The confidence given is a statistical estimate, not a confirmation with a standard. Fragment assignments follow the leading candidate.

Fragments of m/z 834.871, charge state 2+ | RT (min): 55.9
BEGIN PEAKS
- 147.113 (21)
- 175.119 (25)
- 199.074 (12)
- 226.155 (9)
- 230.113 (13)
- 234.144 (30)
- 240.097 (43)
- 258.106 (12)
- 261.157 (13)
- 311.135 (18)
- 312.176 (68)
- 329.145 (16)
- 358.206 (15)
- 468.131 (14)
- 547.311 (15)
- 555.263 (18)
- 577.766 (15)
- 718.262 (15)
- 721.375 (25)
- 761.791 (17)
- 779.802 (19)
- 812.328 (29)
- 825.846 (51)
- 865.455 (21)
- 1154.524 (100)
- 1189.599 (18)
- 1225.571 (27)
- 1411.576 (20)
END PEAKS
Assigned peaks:
* 175.12 = y1
* 312.18 = y2
* 555.26 = y4
* 1154.52 = y9
* 577.77 = y9^2+
* 1225.57 = y10
* 258.11 = b2
* 329.15 = b3
* 240.10 = b2-18
* 311.14 = b3-18
* 230.11 = a2
Hits: {"EQADAPEEMLQDHR": 0.99}
Monoisotopic mass: 1667.7209 Da
Intensity explained: 51%
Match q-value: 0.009
Protein's organism: Rattus norvegicus
Residues whose order the peaks leave open: E1-Q2, P6-L10, Q11-D12

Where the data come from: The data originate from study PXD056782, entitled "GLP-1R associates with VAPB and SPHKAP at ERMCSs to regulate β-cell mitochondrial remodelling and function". The biological material was derived from Rattus norvegicus. The study asks how the activated GLP-1 receptor in pancreatic beta cells links to mitochondrial remodelling. Anti-FLAG co-immunoprecipitates from rat INS-1 832/3 cells stably expressing SNAP/FLAG-tagged human GLP-1R were analysed by label-free LC-MS/MS to define receptor interactors under vehicle versus brief agonist stimulation. Recorded for this sample: material: beta cell line (insulinoma cells); extract: anti-FLAG co-immunoprecipitate, on-bead tryptic digest. Digest: trypsin. MS/MS on Q Exactive, fragmentation by HCD.